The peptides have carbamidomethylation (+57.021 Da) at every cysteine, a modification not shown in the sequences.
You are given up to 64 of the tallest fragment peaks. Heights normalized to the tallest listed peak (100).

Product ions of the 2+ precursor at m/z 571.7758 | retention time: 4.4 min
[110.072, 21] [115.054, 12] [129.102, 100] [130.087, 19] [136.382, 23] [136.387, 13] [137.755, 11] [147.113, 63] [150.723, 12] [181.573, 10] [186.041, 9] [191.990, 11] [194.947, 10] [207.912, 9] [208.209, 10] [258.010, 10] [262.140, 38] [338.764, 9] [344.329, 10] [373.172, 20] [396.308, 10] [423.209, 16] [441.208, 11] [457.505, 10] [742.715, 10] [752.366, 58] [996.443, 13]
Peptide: REHLTDEDK (confidence 0.98)
Calculated mass: 1141.5364 Da; Mass error: +0.6 ppm; Bonds covered: 4 of 8; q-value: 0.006; Protein's organism: Mus musculus; Precursor neutral mass: 1141.537 Da
Matched peaks:
| m/z | ion |
|---|---|
| 110.072 | imm. H |
| 129.102 | y1-H2O |
| 130.087 | y1-NH3 |
| 147.113 | y1 |
| 262.140 | y2 |
| 373.172 | y3-H2O |
| 423.209 | b3 |
| 441.208 | b7^2 |
| 752.366 | b6 |
| 996.443 | b8 |

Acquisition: Taxonomy: Mus musculus. Recorded for this sample: fraction: SAX fraction pH 3. Enzyme used for proteolysis: trypsin. Precursor fragmentation: HCD.